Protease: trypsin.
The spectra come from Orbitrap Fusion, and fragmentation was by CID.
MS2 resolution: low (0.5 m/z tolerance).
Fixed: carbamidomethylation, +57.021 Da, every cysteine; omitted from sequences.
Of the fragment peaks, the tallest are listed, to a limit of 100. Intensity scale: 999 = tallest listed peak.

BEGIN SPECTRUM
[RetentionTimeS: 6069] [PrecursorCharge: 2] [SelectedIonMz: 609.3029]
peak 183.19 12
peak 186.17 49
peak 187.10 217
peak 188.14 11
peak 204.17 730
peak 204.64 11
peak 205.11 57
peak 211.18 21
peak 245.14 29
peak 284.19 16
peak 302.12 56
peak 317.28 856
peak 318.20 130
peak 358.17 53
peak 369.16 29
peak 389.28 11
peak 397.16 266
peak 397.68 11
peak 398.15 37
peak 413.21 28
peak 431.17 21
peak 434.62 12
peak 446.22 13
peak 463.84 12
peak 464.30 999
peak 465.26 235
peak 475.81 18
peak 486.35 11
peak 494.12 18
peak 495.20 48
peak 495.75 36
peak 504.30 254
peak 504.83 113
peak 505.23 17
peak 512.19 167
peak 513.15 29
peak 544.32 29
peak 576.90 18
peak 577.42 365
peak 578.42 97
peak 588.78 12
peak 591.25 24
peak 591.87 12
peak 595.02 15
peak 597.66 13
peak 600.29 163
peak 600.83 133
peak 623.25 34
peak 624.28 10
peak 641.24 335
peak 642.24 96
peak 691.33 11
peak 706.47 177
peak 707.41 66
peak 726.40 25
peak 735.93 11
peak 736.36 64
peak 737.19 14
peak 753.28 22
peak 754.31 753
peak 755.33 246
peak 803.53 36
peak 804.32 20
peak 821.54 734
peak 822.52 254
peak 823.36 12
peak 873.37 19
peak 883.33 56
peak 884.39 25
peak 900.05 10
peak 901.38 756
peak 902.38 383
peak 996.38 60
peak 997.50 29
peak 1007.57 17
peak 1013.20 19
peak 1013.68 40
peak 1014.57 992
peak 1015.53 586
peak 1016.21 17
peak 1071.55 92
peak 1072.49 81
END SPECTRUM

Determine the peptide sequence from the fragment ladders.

The 2+ precursor at m/z 609.3029 corresponds to a neutral mass of 1216.591 Da.

y series, C-terminal residue first, counted from water plus a proton (19.018):
y2 204.17: +185.15 = possibly A + N, or G + K/Q
y3 317.28: +113.11 = L/I
y4 464.30: +147.02 = F
y5 577.42: +113.12 = L/I
y6 706.47: +129.05 = E
y7 821.54: +115.07 = D
From the end of the y ladder to the whole peptide (MH+): 396.06 = a gap of unknown composition

We read the b series from the N-terminus, starting from a proton (1.007):
b2 211.18: +210.17 = possibly L/I + P
b? 397.16: +185.98 = possibly W, or A + D, or E + G, or S + V
b? 512.19: +115.03 = D
b? 641.24: +129.05 = E
b? 754.31: +113.07 = L/I
b? 901.38: +147.07 = F
b? 1014.57: +113.19 = L/I
b? 1071.55: +56.98 = G
Difference between MH+ less water and the last b ion: 128.04 = K/Q

Result: [gap 210.17][gap 185.98]DELFLG(K/Q), incomplete where a mass is shown. L stands for leucine or isoleucine, which have the same mass.

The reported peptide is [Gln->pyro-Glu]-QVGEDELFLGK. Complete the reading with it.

- [Gln->pyro-Glu]-QV: calculated 210.100, observed 210.17
- GE: calculated 186.064, observed 185.98
Calculated mass 1216.598 Da; observed 1216.591 Da.

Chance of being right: 99%
Identified fragments: y2 at 204.17 | y3 at 317.28 | y4 at 464.30 | y5 at 577.42 | y6 at 706.47 | y7 at 821.54 | y9^2+ at 504.30 | b2 at 211.18 | b4 at 397.16 | b5 at 512.19 | b6 at 641.24 | b7 at 754.31 | b8 at 901.38 | b9 at 1014.57 | b10 at 1071.55 | y2-18 at 186.17 | y2-17 at 187.10 | y7-18 at 803.53 | b5-17 at 495.20 | b6-18 at 623.25 | b7-18 at 736.36 | b8-18 at 883.33 | a4 at 369.16 | a7 at 726.40 | p-18^2+ at 600.29 | y4 M+1 at 465.26 | b5 M+1 at 513.15 | y5 M+1 at 578.42 | b6 M+1 at 642.24 | y6 M+1 at 707.41 | b7-18 M+1 at 737.19 | b7 M+1 at 755.33 | y7 M+1 at 822.52 | b8 M+1 at 902.38 | b9 M+1 at 1015.53